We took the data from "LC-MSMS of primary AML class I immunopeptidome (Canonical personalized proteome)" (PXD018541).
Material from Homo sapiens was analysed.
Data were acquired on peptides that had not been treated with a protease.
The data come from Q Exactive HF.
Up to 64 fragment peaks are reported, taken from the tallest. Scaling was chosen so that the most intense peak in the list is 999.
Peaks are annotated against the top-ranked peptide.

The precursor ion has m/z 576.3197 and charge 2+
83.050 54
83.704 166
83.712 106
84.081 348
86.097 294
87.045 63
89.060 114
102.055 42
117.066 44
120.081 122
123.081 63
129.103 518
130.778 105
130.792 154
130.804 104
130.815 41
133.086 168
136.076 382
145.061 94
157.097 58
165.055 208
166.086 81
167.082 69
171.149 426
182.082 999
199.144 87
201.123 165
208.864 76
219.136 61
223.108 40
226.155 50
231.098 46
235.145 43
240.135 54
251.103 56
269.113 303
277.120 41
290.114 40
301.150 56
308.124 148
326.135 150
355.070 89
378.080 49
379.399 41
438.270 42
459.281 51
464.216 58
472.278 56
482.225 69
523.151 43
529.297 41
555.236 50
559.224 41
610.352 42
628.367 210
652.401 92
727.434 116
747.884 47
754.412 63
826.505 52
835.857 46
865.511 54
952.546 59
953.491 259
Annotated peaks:
182.082 → y(1)
269.113 → y(2)
326.135 → y(3)
482.225 → y(5)
953.491 → y(9)
199.144 → b(2)
727.434 → b(7)
826.505 → b(8)
251.103 → y(2)-H2O
308.124 → y(3)-H2O
464.216 → y(5)-H2O
438.270 → b(4)-H2O
652.401 → b(6)-H2O
865.511 → b(9)-H2O
952.546 → b(10)-H2O
171.149 → a(2)
117.066 → internal GS-CO
129.103 → internal GV-CO
145.061 → internal GS
157.097 → internal GV
231.098 → internal ET
301.150 → internal GVGS
472.278 → internal KETI
84.081 → K-NH3 immonium
86.097 → L/I immonium
102.055 → E immonium
136.076 → Y immonium
Plausible peptides:
  VVKETIGVGSY (99%)
Modified residues: none
Calculated mass: 1150.6234 Da
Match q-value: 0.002
Protein match: Ribosomal protein S6 kinase alpha-1 (RPS6KA1, Q15418)
Protein's organism: Homo sapiens
Order taken from the database: K3-I6